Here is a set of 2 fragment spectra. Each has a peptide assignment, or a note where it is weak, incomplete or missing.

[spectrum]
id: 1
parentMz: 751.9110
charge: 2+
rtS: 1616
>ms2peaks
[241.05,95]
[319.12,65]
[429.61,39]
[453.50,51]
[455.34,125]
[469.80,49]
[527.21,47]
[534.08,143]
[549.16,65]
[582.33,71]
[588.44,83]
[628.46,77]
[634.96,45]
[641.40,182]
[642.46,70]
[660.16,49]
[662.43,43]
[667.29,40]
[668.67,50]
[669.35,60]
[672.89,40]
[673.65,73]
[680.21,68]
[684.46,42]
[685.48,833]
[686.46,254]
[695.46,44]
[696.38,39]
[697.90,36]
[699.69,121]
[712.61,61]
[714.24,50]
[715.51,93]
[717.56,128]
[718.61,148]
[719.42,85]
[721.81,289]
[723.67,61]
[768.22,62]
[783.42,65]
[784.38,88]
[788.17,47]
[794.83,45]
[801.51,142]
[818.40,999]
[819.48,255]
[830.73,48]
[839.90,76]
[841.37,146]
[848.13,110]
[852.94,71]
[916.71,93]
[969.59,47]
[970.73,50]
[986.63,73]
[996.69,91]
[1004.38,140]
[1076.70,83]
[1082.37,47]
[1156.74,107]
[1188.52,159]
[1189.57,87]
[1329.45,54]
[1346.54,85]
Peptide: (cam)-TRLAADVGKGSSQR, 0.75
Peak assignments: 534.08: y5; 662.43: y6; 667.29: b6-H2O; 672.89: y13²⁺; 685.48: b6; 686.46: b6 13C; 784.38: b7; 818.40: y8; 819.48: y8 13C; 841.37: b8; 969.59: b9; 1004.38: y10; 1188.52: y12; 1189.57: y12 13C

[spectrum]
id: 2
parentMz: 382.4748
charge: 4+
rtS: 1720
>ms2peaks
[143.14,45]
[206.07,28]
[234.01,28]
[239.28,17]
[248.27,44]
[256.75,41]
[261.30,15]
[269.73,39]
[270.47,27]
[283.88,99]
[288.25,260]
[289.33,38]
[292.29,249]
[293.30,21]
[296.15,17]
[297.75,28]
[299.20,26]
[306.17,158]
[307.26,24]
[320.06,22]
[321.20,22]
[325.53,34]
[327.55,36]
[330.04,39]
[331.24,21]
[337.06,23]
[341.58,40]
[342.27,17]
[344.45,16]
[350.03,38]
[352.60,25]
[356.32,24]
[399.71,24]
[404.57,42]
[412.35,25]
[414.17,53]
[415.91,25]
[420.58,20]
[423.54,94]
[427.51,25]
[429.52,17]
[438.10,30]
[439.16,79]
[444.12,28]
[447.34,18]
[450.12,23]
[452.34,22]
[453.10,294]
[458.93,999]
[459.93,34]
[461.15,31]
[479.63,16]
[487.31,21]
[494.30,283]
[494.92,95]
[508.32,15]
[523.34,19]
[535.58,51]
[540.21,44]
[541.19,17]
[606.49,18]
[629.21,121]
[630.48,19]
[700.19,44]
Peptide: (cam)-LKQLAAEQGKDIR, 0.80; or LK(cam)QLAAEQGKDIR, 0.10
The fragments leave the site open.
Peak assignments (first sequence): 143.14: a1; 288.25: y2; 299.20: b2; 306.17: b5²⁺ or y8³⁺; 423.54: y7²⁺; 453.10: y12³⁺; 458.93: y8²⁺; 494.30: y9²⁺; 540.21: b4; 541.19: b4 13C

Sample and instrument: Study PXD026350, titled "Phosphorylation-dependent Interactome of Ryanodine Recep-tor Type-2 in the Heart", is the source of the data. The sample was taken from Mus musculus. The study maps proteins that bind the cardiac ryanodine receptor RyR2 in mouse ventricles and asks how phosphorylation at serine 2814 changes these interactions. Wild-type ventricular lysates were pulled down with anti-RyR2 antibody, IgG isotype control or beads only. Parallel anti-RyR2 pull-downs were done from wild-type, S2814A (non-phosphorylatable) and S2814D (phosphomimetic) knock-in mice. Digested with trypsin. For these measurements the instrument was LTQ Orbitrap Discovery and fragmentation was done by CID. Fragment masses are of low resolution, good to about 0.5 m/z.